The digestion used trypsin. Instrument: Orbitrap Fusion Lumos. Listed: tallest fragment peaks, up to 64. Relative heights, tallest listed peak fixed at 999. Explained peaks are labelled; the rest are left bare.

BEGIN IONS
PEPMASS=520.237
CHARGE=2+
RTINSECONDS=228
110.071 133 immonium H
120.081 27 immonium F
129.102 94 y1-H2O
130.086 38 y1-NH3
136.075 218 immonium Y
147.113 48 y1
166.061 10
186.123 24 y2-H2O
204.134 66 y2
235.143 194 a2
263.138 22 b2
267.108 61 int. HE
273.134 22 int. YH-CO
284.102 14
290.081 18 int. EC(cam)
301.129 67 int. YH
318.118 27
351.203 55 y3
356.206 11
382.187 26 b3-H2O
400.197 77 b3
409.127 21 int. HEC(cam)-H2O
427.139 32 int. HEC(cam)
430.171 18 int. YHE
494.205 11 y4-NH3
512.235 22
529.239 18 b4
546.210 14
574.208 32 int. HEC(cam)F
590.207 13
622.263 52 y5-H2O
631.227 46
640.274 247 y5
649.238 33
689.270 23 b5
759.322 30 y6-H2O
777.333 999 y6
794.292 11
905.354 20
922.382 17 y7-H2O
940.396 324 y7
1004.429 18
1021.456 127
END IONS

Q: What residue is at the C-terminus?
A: That is lysine (K).

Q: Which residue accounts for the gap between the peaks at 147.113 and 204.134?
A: The difference is 57.021, which corresponds to glycine (G), residue mass 57.021.

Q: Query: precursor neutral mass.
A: 1038.459 Da, the result of (m/z minus 1.00728) times 2.

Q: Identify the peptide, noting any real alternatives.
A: VYHEC(cam)FGK
Conf.: 99%
Next best: none close

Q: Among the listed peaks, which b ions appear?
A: b2, b3, b4 and b5.

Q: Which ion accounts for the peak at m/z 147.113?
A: The peak at m/z 147.113 is assigned to y1, which represents the last residue (K), charge 1+.

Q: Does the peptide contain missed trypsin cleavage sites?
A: No.